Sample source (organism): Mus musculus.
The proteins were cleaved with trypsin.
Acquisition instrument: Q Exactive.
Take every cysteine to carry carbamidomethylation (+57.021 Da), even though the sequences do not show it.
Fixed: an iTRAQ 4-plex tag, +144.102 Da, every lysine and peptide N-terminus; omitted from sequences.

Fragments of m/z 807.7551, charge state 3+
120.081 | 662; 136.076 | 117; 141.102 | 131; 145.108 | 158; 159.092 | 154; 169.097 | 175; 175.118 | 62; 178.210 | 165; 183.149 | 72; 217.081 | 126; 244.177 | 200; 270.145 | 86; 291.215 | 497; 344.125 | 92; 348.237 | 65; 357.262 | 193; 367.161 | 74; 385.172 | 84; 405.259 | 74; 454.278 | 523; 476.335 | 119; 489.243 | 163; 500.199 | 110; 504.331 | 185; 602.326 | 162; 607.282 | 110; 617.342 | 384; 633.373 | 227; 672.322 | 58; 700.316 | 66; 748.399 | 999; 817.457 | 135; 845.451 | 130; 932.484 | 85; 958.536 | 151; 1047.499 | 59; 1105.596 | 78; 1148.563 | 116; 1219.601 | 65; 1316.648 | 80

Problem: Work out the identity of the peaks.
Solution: 291.215: y1 +K; 454.278: y2 +Y; 617.342: y3 +Y; 817.457: y5 +SL; 932.484: y6 +D; 1148.563: y8 +TD; 1219.601: y9 +A; 1316.648: y10 +P; 244.177: b1 +V; 357.262: b2 +L; 504.331: b3 +F; 633.373: b4 +E; 748.399: b5 +D; 845.451: b6 +P; 958.536: b7 +L; 1105.596: b8 +F; 476.335: a3; 141.102: internal-PA-CO; 169.097: internal-PA; 217.081: internal-TD; 270.145: internal-PAT; 385.172: internal-PATD; 500.199: internal-PATDD; 120.081: F immonium; 136.076: Y immonium; 145.108: tag ion

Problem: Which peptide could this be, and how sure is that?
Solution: {"VLFEDPLFPATDDSLYYK": "very high"}